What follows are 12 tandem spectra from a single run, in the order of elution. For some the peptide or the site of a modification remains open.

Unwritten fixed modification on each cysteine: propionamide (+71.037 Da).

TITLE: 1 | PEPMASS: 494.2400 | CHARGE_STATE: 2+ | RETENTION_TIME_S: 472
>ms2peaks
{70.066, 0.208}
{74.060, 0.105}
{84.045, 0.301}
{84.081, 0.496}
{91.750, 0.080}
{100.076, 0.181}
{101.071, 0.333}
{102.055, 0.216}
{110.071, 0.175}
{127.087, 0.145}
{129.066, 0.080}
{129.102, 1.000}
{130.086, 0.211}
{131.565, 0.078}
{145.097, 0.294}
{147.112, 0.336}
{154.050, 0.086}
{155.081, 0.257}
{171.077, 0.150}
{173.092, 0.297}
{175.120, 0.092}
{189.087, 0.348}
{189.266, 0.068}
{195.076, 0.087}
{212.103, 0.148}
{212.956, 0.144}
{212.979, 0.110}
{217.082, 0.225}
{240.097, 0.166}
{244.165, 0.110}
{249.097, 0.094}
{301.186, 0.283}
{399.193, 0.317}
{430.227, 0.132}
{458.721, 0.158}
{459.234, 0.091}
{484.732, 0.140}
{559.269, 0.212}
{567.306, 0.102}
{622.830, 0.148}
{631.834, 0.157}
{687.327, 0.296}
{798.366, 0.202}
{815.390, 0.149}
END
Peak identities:
y1	147.11
y2	244.17
y3	301.19
y4	430.23
y5	559.27
y6	687.33
y7	815.39
y8^2	458.72
b2	173.09
y1-H2O	129.10
y1-NH3	130.09
y7-NH3	798.37
y7-H2O^2	399.19
b2-H2O	155.08
a2	145.10
imm(P)	70.07
imm(T)	74.06
imm(E-H2O)	84.05
imm(K-NH3)	84.08
imm(Q)	101.07
imm(E)	102.06
Candidates, best first:
1. ATQQEEGPK (prob. 0.99)

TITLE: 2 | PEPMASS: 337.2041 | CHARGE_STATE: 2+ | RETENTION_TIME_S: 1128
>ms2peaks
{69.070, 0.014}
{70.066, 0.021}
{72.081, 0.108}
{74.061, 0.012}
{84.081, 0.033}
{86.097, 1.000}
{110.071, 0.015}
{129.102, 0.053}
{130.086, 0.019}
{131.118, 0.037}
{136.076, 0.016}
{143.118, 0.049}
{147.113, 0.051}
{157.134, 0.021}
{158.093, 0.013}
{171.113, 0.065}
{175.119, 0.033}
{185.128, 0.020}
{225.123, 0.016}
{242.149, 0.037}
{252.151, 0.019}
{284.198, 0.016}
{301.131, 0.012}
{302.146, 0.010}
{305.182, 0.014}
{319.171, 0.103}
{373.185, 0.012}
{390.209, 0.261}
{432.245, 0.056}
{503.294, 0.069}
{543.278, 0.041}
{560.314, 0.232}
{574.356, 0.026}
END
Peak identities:
y1	175.12
y3	319.17
y4	390.21
y5	503.29
y5^2	252.15
y6	560.31
b2	171.11
b3	284.20
y1-NH3	158.09
y3-NH3	302.15
y4-NH3	373.19
a2	143.12
internal IA-CO	157.13
internal IA	185.13
internal GIA	242.15
imm(L/I)	86.10
Candidates, best first:
1. LGIASGR (prob. 0.80)
2. LGLASGR (prob. 0.15)

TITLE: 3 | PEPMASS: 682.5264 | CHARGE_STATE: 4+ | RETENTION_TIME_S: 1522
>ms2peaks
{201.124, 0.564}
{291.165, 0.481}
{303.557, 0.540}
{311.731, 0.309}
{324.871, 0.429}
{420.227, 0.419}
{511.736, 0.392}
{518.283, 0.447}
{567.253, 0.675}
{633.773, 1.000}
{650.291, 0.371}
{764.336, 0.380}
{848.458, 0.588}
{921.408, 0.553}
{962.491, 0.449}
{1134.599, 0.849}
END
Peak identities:
y8	921.41
y9^2	511.74
y11^2	633.77
y13^2	764.34
y10-H2O^2	567.25
Candidates, best first:
1. VCDHVNDCGDNFDETGCNTGKDR (prob. 0.60)

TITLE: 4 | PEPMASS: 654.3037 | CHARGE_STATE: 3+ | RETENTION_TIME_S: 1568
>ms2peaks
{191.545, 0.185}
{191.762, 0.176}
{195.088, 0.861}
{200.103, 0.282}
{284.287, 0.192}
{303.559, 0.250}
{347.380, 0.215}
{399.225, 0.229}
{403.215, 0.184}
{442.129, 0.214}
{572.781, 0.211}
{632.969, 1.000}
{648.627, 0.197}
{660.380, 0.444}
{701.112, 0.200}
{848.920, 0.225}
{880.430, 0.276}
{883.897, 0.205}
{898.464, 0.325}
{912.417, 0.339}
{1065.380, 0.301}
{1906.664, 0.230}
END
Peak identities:
y9	1065.38
y16^2	883.90
y17^2	912.42
b2	195.09
b7	660.38
b8^2	399.23
p-CH4SO^3	632.97
p-NH3^3	648.63
Candidates, best first:
1. HGPVGLVHVDAHM(ox)DM(ox)ADK (prob. 0.90)

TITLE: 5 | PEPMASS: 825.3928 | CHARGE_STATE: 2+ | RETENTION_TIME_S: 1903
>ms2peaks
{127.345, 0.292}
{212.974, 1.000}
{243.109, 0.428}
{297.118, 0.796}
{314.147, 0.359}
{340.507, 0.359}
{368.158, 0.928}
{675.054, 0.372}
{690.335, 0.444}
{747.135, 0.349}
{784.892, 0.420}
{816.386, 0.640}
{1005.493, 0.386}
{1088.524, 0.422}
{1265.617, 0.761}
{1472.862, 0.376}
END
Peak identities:
y6	690.34
y9	1005.49
y11	1265.62
b2	243.11
b3	314.15
y10-CH4SO	1088.52
b3-NH3	297.12
b4-NH3	368.16
p-H2O^2	816.39
Candidates, best first:
1. QNAALM(ox)DSLTQNEAK (prob. 0.90)

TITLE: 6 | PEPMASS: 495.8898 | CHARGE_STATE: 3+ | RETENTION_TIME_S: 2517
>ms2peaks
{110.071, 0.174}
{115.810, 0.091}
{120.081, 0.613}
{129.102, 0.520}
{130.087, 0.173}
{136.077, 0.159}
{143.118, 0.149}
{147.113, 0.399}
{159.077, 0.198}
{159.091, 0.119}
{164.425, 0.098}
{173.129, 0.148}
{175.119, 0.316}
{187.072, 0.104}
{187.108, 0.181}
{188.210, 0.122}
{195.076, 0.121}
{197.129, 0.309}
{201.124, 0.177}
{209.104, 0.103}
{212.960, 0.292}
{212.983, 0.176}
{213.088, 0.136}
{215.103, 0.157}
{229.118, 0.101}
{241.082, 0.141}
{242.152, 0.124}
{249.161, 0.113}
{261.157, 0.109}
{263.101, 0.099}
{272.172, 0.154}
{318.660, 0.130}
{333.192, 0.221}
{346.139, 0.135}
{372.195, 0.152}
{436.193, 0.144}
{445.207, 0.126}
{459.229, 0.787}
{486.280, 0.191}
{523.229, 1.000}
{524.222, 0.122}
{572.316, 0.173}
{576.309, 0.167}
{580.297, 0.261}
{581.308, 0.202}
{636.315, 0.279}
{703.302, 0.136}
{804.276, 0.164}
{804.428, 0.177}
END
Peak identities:
y1	175.12
y3	436.19
y4	523.23
y5	636.32
y5^2	318.66
b2	215.10
y4-CH4SO	459.23
y5-CH4SO	572.32
b4-H2O	445.21
b6-H2O	703.30
a2	187.11
imm(F)	120.08
Candidates, best first:
1. VDFTEEEISNM(ox)R (prob. 0.90)

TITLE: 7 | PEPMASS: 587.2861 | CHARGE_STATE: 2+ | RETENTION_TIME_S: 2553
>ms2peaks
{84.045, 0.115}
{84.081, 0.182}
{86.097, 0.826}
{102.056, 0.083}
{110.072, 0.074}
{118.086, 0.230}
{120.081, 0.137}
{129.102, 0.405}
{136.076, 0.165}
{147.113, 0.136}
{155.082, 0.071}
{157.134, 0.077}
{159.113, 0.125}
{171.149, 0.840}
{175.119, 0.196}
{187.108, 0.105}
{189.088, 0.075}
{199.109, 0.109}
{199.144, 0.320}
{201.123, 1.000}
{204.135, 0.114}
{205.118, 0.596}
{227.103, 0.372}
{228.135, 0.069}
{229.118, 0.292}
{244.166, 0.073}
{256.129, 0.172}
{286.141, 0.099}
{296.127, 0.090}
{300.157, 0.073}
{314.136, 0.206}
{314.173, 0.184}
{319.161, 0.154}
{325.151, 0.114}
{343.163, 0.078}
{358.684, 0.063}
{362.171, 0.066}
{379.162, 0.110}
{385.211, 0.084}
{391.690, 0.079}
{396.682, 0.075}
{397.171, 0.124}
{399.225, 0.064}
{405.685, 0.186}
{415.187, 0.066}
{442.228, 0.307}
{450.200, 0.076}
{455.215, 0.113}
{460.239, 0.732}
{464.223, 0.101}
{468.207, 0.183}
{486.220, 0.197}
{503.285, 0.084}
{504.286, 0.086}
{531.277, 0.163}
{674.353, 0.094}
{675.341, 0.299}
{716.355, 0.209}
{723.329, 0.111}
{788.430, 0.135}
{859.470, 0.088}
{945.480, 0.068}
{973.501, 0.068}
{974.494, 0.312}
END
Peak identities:
y1	118.09
y2	205.12
y5	460.24
y6	531.28
b2	229.12
b4	455.22
y2-H2O	187.11
y5-H2O	442.23
a2	201.12
internal PGT	256.13
internal PES-H2O	296.13
internal PES	314.14
internal PGTS	343.16
internal PESTA	486.22
imm(E-H2O)	84.05
imm(L/I)	86.10
imm(E)	102.06
Candidates, best first:
1. DIPESTAPGTSV (prob. 0.99)
Probable co-eluting peptide: VVDALGNAIDGK, charge 2, m/z 586.32; its peaks: y1 147.11, b2 199.14, y2 204.14, b3 314.17, y3 319.16, b4 385.21, y5 503.29

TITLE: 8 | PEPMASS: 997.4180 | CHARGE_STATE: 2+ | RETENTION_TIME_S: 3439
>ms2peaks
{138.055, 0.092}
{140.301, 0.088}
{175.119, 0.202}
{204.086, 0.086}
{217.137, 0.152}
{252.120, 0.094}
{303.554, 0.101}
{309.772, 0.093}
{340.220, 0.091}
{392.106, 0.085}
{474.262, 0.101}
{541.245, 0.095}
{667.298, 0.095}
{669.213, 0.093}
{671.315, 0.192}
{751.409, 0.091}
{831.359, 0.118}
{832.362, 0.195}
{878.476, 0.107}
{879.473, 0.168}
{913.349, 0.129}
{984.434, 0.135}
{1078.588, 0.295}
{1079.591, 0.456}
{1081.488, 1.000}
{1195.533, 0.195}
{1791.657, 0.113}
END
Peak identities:
y1	175.12
y5	671.32
y8	984.43
y9	1081.49
y9^2	541.25
y10	1195.53
b7	913.35
a2	217.14
Candidates, best first:
1. MLYDM(ox)ENPPTDEYFGR (prob. 0.60)
2. M(ox)LYDMENPPTDEYFGR (prob. 0.30)

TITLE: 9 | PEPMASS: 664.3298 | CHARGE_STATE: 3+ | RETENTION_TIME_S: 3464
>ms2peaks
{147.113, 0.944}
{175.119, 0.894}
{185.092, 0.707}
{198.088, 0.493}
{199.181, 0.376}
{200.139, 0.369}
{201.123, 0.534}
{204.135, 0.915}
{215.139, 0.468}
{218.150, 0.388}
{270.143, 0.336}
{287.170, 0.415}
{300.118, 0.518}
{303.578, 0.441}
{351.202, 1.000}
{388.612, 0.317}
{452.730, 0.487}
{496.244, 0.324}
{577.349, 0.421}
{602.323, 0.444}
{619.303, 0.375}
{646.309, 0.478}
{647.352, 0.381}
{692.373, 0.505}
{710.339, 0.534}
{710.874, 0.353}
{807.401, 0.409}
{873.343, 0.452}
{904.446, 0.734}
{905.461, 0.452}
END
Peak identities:
y1	175.12
y5	577.35
y6	692.37
y7	807.40
y8	904.45
y8^2	452.73
y9^2	496.24
b7	602.32
b3-H2O	198.09
internal PSD	300.12
Candidates, best first:
1. GTGVVTSVPSDSPDDFAALR (prob. 0.90)

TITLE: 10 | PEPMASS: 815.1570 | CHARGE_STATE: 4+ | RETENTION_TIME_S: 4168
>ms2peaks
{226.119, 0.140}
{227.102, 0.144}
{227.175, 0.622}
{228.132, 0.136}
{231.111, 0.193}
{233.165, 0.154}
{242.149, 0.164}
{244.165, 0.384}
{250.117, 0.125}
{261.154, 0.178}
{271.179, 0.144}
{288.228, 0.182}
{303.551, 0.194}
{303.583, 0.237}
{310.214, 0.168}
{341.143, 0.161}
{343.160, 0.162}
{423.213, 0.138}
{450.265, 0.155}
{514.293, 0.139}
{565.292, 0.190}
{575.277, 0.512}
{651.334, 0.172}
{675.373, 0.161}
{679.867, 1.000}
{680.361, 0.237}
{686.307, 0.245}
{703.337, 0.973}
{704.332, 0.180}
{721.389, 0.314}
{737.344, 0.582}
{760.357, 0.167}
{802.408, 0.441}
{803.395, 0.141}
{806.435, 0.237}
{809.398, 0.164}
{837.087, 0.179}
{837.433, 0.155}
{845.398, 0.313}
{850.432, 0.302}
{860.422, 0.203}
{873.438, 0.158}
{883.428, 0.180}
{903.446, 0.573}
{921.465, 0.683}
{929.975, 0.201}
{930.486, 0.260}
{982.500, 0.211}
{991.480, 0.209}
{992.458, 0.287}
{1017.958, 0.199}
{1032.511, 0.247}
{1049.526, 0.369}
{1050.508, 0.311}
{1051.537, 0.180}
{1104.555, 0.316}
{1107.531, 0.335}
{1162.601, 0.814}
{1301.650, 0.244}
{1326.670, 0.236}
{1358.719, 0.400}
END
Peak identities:
y2	261.15
y5	575.28
y6	703.34
y7	802.41
y8	903.45
y9	1050.51
y10	1107.53
b2	227.18
b7	860.42
b15^2	873.44
b16^2	929.98
b19^2	1104.56
y6-NH3	686.31
y6-H2O^2	343.16
y9-H2O	1032.51
y16-H2O^2	883.43
b16-NH3^2	921.47
Candidates, best first:
1. LLIEM(ox)EDWKGDKVTALYEGFTVQNEANK (prob. 0.90)
Probable co-eluting peptide: LGTPVLQALGDGDFVK, charge 2, m/z 815.45; its peaks: y5 565.29, y7 737.34, y8 850.43, y10 1049.53, y11 1162.60, y13 1358.72

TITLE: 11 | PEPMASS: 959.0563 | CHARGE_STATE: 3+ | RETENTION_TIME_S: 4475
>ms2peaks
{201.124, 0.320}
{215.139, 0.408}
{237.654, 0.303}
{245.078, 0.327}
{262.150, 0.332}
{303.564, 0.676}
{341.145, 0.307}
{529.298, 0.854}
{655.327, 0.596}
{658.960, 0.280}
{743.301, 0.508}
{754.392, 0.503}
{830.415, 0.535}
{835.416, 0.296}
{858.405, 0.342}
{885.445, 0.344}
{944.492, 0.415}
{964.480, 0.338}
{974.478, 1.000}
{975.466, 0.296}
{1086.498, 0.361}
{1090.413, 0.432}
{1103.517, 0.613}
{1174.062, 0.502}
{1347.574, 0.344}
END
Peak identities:
y2	262.15
y5	655.33
y6	754.39
y8	974.48
y9	1103.52
y11	1347.57
b6	743.30
b9	1090.41
y9-NH3	1086.50
internal DE	245.08
Candidates, best first:
1. FPGYYDTMDAGYM(ox)DEEGYVYVMSR (prob. 0.80)
2. FPGYYDTM(ox)DAGYMDEEGYVYVMSR (prob. 0.10)

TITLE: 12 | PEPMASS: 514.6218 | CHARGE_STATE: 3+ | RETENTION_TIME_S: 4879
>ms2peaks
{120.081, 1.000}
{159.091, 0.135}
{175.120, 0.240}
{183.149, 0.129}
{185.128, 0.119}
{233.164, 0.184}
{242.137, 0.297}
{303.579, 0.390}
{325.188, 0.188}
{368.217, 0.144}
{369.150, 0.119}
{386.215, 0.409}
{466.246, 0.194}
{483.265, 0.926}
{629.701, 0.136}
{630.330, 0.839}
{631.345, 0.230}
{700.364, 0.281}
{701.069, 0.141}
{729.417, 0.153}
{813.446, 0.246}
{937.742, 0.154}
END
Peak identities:
y1	175.12
y4	386.22
y5	483.27
y5^2	242.14
y6	630.33
y7	729.42
b6	700.36
b7	813.45
y5-NH3	466.25
a2	233.16
internal PIN	325.19
imm(F)	120.08
Candidates, best first:
1. LFDPINLVFPPGGR (prob. 0.90)

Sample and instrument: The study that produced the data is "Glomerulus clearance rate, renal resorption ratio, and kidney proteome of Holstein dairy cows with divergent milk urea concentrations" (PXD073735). Sample organism: Bos taurus. Sample conditions: strain: German Holstein; material: kidney cortex and medulla; medium: total mixed ration, 15% crude protein. Peptides were generated by digestion with trypsin. Acquired on Q Exactive HF.